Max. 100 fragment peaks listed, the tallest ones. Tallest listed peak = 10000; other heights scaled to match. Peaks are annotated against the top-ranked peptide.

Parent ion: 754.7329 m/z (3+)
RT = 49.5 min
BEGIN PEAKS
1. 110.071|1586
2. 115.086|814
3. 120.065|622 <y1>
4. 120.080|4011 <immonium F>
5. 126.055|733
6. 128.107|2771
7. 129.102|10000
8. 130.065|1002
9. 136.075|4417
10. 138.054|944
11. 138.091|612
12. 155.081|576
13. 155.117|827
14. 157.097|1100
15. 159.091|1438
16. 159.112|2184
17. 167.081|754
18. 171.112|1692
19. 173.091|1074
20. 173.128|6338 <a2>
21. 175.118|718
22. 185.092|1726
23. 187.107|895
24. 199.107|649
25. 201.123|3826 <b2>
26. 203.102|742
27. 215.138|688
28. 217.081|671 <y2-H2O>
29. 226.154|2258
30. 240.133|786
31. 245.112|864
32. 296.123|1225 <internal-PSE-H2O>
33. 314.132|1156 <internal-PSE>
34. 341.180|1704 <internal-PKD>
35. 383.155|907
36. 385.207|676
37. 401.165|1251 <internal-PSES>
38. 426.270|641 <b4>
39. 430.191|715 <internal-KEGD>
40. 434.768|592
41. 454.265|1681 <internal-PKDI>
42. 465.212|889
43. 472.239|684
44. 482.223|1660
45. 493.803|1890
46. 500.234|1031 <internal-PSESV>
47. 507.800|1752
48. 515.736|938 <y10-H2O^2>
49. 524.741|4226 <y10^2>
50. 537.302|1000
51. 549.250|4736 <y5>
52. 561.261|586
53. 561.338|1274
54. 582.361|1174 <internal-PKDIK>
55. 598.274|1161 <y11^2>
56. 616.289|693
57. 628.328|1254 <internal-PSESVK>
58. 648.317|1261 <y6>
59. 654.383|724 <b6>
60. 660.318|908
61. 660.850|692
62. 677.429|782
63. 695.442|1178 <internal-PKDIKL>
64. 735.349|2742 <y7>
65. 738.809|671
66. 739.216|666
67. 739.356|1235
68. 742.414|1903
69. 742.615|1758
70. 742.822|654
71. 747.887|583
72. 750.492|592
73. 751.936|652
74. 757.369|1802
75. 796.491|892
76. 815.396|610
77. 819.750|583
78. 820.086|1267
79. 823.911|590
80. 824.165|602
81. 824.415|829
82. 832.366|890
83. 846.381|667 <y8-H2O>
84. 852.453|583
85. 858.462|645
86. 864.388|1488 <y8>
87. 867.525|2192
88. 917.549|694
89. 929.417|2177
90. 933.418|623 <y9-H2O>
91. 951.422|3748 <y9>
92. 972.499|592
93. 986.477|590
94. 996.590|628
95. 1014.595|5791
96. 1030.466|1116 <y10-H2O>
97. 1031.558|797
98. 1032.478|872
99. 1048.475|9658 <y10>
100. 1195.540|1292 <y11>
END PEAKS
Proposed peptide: VTPKDIKLTAFPSESVKEGDT (0.99)
Chemical formula: C100H164N24O35
Calculated monoisotopic mass: 2261.1791 Da
Precursor mass error: -1.0 ppm
Matched intensity: 41%
Bonds covered: 11 of 20
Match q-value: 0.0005
Source protein: Vascular cell adhesion protein 1 (VCAM1, P19320)
Residues: 598-618
Protein's organism: Homo sapiens

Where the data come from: The sample derives from Homo sapiens. Conditions of this sample: material: tumor tissue; clinical group: clear cell renal cell carcinoma; extract: HLA class II peptides (Tü39 and L243 immunoprecipitation). The peptides were measured without protease digestion. MS2 spectra: HCD, acquired on LTQ Orbitrap.